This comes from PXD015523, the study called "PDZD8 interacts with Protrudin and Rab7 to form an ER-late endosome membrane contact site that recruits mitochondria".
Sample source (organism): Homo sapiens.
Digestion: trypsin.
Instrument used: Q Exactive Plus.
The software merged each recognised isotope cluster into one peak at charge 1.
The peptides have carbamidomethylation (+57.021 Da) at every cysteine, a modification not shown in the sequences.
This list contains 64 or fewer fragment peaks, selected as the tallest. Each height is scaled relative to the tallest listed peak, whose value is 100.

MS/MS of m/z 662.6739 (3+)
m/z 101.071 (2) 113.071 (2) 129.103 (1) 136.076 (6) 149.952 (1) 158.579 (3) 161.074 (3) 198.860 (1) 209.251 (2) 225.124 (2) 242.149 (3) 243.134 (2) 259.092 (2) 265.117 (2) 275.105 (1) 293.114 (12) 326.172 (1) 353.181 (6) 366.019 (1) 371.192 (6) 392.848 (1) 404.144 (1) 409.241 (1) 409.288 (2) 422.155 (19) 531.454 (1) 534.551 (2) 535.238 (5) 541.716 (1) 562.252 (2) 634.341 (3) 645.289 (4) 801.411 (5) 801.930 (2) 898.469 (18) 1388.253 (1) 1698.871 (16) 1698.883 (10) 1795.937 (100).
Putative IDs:
  LLHDLNFSKNEIHSFTA 60%
What each peak is: 225.124 [EI-H2O internal] | 243.134 [EI internal] | 562.252 [y5] | 898.469 [b15^2] | 1795.937 [b15]